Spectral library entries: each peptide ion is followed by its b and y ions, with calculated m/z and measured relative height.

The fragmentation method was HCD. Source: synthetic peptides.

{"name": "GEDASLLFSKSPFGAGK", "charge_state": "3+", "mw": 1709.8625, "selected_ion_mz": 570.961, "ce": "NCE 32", "masses": [147.113, 187.071, 204.134, 240.134, 275.171, 302.098, 332.193, 373.135, 439.740, 479.261, 513.274, 569.816, 576.314, 626.358, 663.346, 669.874, 705.393, 762.906, 791.441, 827.428, 878.473, 1025.542, 1138.625], "heights": [18.5, 65.5, 13.5, 5.5, 4.2, 25.6, 8.6, 2.4, 9.4, 3.8, 20.0, 31.2, 27.0, 21.4, 33.0, 50.8, 33.0, 100.0, 15.4, 6.3, 30.6, 34.4, 10.2], "ion": ["y1", "b2", "y2", "y5++", "y3", "b3", "y4", "b4", "y9++", "y5", "y10++", "y11++", "y6", "y12++", "y7", "y13++", "y14++", "y15++", "y8", "y16++", "y9", "y10", "y11"]}

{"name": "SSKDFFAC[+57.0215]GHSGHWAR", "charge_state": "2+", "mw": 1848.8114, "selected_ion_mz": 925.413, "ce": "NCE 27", "masses": [175.119, 418.193, 569.294, 713.348, 716.820, 774.333, 838.381, 907.428, 1067.459, 1138.496, 1224.510, 1285.564, 1432.633, 1547.660, 1675.707, 1675.755], "heights": [26.2, 41.2, 27.3, 50.8, 56.0, 37.7, 34.5, 92.6, 64.1, 87.2, 26.8, 100.0, 38.8, 46.6, 25.9, 25.9], "ion": ["y1", "b4", "y4", "y6", "y12++", "y13++", "y14++", "y8", "y9", "y10", "b11", "y11", "y12", "y13", "b15", "y14"]}

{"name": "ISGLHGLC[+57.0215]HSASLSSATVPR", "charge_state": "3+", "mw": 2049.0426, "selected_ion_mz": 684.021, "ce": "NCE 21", "masses": [175.119, 201.123, 272.166, 272.172, 371.240, 472.288, 488.245, 508.288, 531.761, 543.325, 567.280, 610.796, 630.357, 667.338, 710.854, 717.389, 754.370, 771.888, 789.888, 830.473, 838.424, 840.412, 840.418, 889.946, 917.505, 925.471, 988.542], "heights": [4.6, 11.0, 32.7, 32.7, 19.6, 26.0, 18.8, 22.5, 22.3, 22.9, 52.0, 47.6, 51.8, 75.7, 57.8, 100.0, 18.9, 32.4, 27.3, 14.0, 10.2, 53.6, 53.6, 16.1, 42.6, 18.2, 17.2], "ion": ["y1", "b2", "y5++", "y2", "y3", "y4", "b9++", "b5", "b10++", "y5", "b11++", "b12++", "y6", "b13++", "b14++", "y7", "b15++", "y15++", "b16++", "y8", "b8", "b17++", "y16++", "b18++", "y9", "y18++", "y10"]}

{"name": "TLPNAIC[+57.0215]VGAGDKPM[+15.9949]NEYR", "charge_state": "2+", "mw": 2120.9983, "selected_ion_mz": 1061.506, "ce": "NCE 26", "masses": [175.119, 338.182, 497.272, 610.356, 756.832, 825.356, 848.893, 869.455, 953.451, 954.441, 1125.499, 1169.562, 1253.558, 1297.657, 1512.657], "heights": [2.5, 5.4, 2.2, 5.3, 2.8, 15.0, 2.1, 1.7, 11.7, 100.0, 5.6, 2.5, 10.6, 2.2, 7.6], "ion": ["y1", "y2", "b5", "b6", "y13++", "y6", "y15++", "b8", "y7", "y17++", "y9", "b12", "y11", "b13", "y13"]}

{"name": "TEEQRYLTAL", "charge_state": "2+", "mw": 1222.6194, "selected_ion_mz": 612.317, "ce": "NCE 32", "masses": [132.102, 203.139, 231.098, 304.187, 322.654, 360.140, 404.185, 460.727, 511.251, 546.770, 644.300, 736.435, 807.363, 864.494, 920.447, 993.536, 1021.495, 1092.532, 1122.579], "heights": [49.9, 56.2, 56.5, 8.3, 5.1, 6.2, 9.6, 6.4, 5.2, 2.3, 28.4, 15.1, 38.1, 30.5, 59.3, 100.0, 43.4, 24.4, 6.8], "ion": ["y1", "y2", "b2", "y3", "b5++", "b3", "b6++", "b7++", "b8++", "b9++", "b5", "y6", "b6", "y7", "b7", "y8", "b8", "b9", "y9"]}

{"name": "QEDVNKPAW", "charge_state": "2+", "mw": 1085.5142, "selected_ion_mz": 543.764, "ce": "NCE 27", "masses": [205.097, 258.108, 276.134, 357.700, 373.135, 373.187, 415.214, 441.719, 472.204, 501.282, 615.325, 714.393, 829.420, 882.432, 958.463], "heights": [58.2, 19.9, 19.6, 3.8, 7.6, 85.9, 2.9, 6.7, 3.1, 36.3, 100.0, 21.4, 58.0, 7.9, 9.5], "ion": ["y1", "b2", "y2", "y6++", "b3", "y3", "y7++", "b8++", "b4", "y4", "y5", "y6", "y7", "b8", "y8"]}

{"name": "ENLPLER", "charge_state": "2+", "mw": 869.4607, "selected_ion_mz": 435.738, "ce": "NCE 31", "masses": [175.119, 244.093, 257.653, 304.162, 314.195, 357.177, 417.246, 514.298, 627.382, 741.425], "heights": [13.5, 24.9, 37.3, 7.4, 2.8, 1.1, 20.2, 100.0, 13.6, 2.1], "ion": ["y1", "b2", "y4++", "y2", "y5++", "b3", "y3", "y4", "y5", "y6"]}

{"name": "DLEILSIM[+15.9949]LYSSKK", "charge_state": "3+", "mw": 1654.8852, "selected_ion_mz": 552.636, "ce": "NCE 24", "masses": [147.113, 229.118, 358.161, 436.731, 449.272, 471.245, 493.273, 536.789, 584.329, 593.331, 612.335, 649.873, 714.394, 725.419, 872.455, 985.539, 1072.571, 1185.655], "heights": [1.9, 31.2, 14.7, 3.2, 1.5, 3.3, 3.2, 14.0, 1.8, 37.4, 1.4, 45.6, 100.0, 1.4, 4.8, 1.2, 4.7, 1.9], "ion": ["y1", "b2", "b3", "y7++", "y4", "b4", "y8++", "y9++", "b5", "y10++", "y5", "y11++", "y12++", "y6", "y7", "y8", "y9", "y10"]}

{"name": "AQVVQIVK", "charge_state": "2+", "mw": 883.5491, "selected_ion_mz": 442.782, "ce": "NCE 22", "masses": [147.113, 200.103, 246.181, 293.700, 299.171, 343.234, 359.265, 407.263, 487.324, 526.298, 586.392, 639.382, 685.461, 738.451, 813.519], "heights": [5.4, 61.4, 2.9, 0.2, 12.0, 0.9, 2.5, 6.3, 7.2, 1.0, 33.8, 1.9, 100.0, 2.1, 0.6], "ion": ["y1", "b2", "y2", "y5++", "b3", "y6++", "y3", "y7++", "y4", "b5", "y5", "b6", "y6", "b7", "y7"]}